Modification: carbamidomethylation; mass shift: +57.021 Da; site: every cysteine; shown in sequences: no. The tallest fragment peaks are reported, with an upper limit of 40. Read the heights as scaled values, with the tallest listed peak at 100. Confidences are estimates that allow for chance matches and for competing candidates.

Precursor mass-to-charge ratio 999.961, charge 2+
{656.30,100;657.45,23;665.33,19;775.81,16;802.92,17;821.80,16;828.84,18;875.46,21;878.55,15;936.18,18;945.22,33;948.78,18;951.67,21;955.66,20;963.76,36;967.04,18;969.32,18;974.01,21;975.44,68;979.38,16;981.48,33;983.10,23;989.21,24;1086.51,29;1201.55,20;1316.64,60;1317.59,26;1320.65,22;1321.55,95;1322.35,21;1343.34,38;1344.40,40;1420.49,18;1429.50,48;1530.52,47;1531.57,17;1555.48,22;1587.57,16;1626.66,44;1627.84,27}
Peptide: LQNLTLDDDEADPDAPEK
Assignment confidence: high
Formula: C83H131N21O36
Theoretical neutral mass: 1997.9066 Da
Share of listed intensity explained: 47%
Cleavages seen: 8 of 17
Ions assigned:
- y6, 656.30
- y10, 1086.51
- y11, 1201.55
- y12, 1316.64
- y13, 1429.50
- y14, 1530.52
- b12, 1343.34
- b14, 1555.48
- b15, 1626.66
- b6-H2O, 665.33
- y6 isotope, 657.45
- y12 isotope, 1317.59
- b12 isotope, 1344.40
- y14 isotope, 1531.57
- b15 isotope, 1627.84

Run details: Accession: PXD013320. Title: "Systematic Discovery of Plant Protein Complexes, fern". The specimen is from Ceratopteris richardii. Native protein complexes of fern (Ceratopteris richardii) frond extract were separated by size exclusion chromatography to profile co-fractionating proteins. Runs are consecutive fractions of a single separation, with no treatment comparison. Sample details: run type: fraction series; material: frond extract; extract: native extract, size exclusion chromatography. Protease used: trypsin. MS used: Orbitrap Fusion. MS2 resolution: low (0.5 m/z tolerance).